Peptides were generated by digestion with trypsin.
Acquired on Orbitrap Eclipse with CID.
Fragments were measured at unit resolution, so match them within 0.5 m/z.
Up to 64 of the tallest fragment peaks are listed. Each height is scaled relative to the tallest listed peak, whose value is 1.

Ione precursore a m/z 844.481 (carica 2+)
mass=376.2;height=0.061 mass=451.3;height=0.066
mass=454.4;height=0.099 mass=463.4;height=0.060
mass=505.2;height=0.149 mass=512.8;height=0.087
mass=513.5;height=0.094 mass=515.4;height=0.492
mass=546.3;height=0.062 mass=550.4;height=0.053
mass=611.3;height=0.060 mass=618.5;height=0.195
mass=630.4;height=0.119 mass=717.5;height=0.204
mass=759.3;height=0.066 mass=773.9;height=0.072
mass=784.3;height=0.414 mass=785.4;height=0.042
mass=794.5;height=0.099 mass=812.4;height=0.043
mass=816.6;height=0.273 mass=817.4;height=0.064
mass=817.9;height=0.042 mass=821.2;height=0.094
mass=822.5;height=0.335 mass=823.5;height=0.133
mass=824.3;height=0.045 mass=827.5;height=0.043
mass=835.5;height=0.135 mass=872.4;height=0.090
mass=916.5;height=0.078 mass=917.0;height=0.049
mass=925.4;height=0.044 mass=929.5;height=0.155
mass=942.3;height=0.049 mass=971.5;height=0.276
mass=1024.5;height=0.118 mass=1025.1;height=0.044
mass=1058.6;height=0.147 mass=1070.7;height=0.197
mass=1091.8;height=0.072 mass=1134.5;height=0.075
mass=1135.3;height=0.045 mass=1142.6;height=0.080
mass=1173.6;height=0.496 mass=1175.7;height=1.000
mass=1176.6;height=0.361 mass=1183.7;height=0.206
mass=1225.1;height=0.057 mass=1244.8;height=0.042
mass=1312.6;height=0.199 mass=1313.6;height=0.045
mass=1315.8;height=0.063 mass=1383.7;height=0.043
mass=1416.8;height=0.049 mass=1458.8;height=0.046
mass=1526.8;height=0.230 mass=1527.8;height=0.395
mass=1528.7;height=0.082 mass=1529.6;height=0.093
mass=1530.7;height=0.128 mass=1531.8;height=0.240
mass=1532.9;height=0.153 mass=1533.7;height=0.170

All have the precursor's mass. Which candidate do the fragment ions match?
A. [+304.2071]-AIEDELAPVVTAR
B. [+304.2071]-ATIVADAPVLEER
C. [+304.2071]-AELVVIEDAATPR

C fits best. b and y ions matched to peaks: 4 for A, 4 for B and 19 for C.

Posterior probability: 99%
Peak annotations:
376.2 b1
505.2 b2
515.4 y5
618.5 b3
630.4 y6
717.5 b4
759.3 y7
816.6 b5
835.5 parent-H2O^2
872.4 y8
929.5 b6
971.5 y9
1058.6 b7
1070.7 y10
1173.6 b8
1183.7 y11
1244.8 b9
1312.6 y12
1313.6 y12+i
1315.8 b10
1416.8 b11